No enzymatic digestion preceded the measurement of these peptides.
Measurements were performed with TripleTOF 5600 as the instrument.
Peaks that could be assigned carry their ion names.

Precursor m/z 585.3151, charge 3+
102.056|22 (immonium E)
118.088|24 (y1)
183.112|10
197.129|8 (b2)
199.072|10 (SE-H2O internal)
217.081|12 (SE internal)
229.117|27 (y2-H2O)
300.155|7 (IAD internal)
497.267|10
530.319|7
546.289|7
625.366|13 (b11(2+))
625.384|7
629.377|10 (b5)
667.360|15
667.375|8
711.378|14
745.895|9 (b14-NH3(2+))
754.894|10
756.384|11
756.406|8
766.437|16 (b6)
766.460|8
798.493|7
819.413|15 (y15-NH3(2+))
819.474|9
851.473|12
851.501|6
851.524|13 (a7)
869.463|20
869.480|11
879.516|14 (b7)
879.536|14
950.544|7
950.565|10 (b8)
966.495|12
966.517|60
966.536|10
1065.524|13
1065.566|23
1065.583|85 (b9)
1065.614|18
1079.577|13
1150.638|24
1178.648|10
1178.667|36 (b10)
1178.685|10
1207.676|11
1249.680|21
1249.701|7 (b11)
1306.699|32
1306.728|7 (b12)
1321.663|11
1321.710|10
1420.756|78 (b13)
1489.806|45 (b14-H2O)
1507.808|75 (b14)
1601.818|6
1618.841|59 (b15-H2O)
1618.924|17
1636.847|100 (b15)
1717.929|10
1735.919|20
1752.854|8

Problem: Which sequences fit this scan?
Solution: {"VPLYRHIADLAGNSEV": "99%"}

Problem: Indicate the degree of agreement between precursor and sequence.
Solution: Theoretical m/z = 585.3126, thus error = +4.3 ppm.